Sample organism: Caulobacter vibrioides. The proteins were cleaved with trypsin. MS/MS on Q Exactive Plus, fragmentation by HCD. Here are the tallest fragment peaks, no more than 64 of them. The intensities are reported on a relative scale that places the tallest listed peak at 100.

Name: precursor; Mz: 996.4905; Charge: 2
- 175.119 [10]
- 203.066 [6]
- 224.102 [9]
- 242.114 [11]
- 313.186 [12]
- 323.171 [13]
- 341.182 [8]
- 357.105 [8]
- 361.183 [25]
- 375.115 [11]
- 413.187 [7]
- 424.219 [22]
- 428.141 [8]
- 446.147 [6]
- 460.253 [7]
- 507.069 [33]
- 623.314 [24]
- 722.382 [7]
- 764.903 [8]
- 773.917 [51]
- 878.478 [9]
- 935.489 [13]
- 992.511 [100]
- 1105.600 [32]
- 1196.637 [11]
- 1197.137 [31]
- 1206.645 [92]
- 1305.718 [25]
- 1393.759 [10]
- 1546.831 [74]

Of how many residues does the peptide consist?
It has 21 residues.

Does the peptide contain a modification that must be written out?
None to report.

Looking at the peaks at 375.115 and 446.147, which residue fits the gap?
Observed 71.032, residue mass 71.037, matched to alanine (A).

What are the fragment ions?
- 175.12: y1
- 361.18: y3
- 460.25: y4
- 623.31: y5
- 722.38: y6
- 878.48: y8
- 935.49: y9
- 992.51: y10
- 1105.60: y11
- 1206.65: y12
- 1305.72: y13
- 1546.83: y16
- 773.92: y16++
- 203.07: b2
- 375.12: b4
- 446.15: b5
- 764.90: y16-H2O++
- 357.11: b4-H2O
- 428.14: b5-H2O
- 224.10: int(PGS-H2O)
- 242.11: int(PGS)
- 313.19: int(GGVV)
- 341.18: int(PGSV)

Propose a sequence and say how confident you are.
1. SDGDAPGSVTLGGGVVYVGER [99%]